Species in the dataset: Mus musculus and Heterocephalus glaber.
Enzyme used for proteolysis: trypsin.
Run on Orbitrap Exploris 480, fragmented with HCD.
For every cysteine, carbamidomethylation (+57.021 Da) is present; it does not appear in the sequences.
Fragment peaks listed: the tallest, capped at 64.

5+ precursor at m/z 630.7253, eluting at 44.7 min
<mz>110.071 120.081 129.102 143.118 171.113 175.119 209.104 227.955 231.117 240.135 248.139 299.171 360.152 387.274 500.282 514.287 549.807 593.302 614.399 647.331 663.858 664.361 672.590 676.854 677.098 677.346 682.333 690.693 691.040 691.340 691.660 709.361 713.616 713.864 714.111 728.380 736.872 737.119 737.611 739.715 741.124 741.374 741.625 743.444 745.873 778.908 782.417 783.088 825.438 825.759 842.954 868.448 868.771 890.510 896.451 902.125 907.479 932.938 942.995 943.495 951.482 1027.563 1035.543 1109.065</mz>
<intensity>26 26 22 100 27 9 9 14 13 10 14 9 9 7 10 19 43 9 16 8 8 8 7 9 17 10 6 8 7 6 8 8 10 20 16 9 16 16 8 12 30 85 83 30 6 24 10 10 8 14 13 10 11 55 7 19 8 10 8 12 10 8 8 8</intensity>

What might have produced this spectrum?
AVQFTEEKFGQAEKTELDAHFENLLVR
Probability: 99%
Alternatives: none

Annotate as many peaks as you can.
110.071: imm H
120.081: imm F
143.118: a2+
171.113: b2+
175.119: y1+
209.104: int. AH
299.171: b3+
387.274: y3+
514.287: y8++
549.807: y9++
614.399: y5+
663.858: y11++
664.361: y11++ isotope
690.693: y18+++
728.380: y12++
739.715: y19+++
743.444: y6+
778.908: y13++
782.417: y20+++
825.438: y21+++
842.954: y14++
868.448: y22+++
890.510: y7+
902.125: y23+++
907.479: y15++
942.995: y16++
943.495: y16++ isotope
1027.563: y8+
1035.543: y18++
1109.065: y19++

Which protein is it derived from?
Endophilin-B2 (Sh3glb2, A0AAX6R0X7, Heterocephalus glaber), residues 19 to 45.

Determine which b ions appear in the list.
b2 and b3.

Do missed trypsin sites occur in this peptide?
The number of missed sites is 2: after K8 and K14.